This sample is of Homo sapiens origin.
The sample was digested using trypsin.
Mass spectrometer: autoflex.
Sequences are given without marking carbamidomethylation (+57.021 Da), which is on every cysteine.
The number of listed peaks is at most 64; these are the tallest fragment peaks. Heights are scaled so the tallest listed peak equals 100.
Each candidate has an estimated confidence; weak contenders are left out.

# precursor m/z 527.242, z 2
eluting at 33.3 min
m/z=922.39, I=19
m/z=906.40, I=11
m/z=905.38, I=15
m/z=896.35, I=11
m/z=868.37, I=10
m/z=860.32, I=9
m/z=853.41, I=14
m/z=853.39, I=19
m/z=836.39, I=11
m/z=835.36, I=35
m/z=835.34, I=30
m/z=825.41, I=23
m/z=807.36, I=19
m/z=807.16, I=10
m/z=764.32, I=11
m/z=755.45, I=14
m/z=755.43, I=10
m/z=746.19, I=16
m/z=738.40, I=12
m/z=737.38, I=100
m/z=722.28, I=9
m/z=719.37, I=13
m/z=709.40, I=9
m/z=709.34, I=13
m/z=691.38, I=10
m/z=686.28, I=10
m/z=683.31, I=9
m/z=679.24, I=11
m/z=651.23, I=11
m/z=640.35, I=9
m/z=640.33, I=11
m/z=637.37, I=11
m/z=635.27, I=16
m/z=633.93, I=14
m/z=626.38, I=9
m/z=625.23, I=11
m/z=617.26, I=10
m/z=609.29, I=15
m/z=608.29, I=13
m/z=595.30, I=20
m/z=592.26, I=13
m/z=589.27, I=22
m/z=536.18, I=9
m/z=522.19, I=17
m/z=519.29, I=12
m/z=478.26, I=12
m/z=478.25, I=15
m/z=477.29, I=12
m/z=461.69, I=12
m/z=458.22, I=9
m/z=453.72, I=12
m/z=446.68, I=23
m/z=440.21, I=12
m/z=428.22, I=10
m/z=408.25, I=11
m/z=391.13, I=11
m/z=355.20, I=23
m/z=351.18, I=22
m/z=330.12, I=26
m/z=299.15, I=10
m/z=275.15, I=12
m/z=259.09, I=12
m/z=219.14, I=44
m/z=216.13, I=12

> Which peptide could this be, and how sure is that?
1. AEEKS(ph)PISI | 99%

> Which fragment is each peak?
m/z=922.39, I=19 b8
m/z=906.40, I=11 ?
m/z=905.38, I=15 b8-NH3
m/z=896.35, I=11 ?
m/z=868.37, I=10 ?
m/z=860.32, I=9 ?
m/z=853.41, I=14 y7
m/z=853.39, I=19 ?
m/z=836.39, I=11 y7-NH3
m/z=835.36, I=35 b7
m/z=835.34, I=30 ?
m/z=825.41, I=23 ?
m/z=807.36, I=19 ?
m/z=807.16, I=10 ?
m/z=764.32, I=11 ?
m/z=755.45, I=14 ?
m/z=755.43, I=10 y7-H3PO4
m/z=746.19, I=16 ?
m/z=738.40, I=12 ?
m/z=737.38, I=100 b7-H3PO4
m/z=722.28, I=9 b6
m/z=719.37, I=13 ?
m/z=709.40, I=9 ?
m/z=709.34, I=13 ?
m/z=691.38, I=10 ?
m/z=686.28, I=10 ?
m/z=683.31, I=9 ?
m/z=679.24, I=11 ?
m/z=651.23, I=11 ?
m/z=640.35, I=9 ?
m/z=640.33, I=11 ?
m/z=637.37, I=11 ?
m/z=635.27, I=16 ?
m/z=633.93, I=14 ?
m/z=626.38, I=9 y6-H3PO4
m/z=625.23, I=11 b5
m/z=617.26, I=10 ?
m/z=609.29, I=15 ?
m/z=608.29, I=13 ?
m/z=595.30, I=20 ?
m/z=592.26, I=13 ?
m/z=589.27, I=22 ?
m/z=536.18, I=9 ?
m/z=522.19, I=17 ?
m/z=519.29, I=12 ?
m/z=478.26, I=12 p-H3PO4++
m/z=478.25, I=15 ?
m/z=477.29, I=12 ?
m/z=461.69, I=12 b8++
m/z=458.22, I=9 b4
m/z=453.72, I=12 ?
m/z=446.68, I=23 ?
m/z=440.21, I=12 b4-H2O
m/z=428.22, I=10 ?
m/z=408.25, I=11 ?
m/z=391.13, I=11 ?
m/z=355.20, I=23 ?
m/z=351.18, I=22 ?
m/z=330.12, I=26 ?
m/z=299.15, I=10 ?
m/z=275.15, I=12 ?
m/z=259.09, I=12 ?
m/z=219.14, I=44 y2
m/z=216.13, I=12 ?

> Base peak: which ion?
The peak at m/z 737.38 belongs to b7-H3PO4, i.e. the first 7 residues (AEEKSPI), charge 1+ after loss of phosphoric acid.

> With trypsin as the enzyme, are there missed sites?
Uncut after K4; total 1.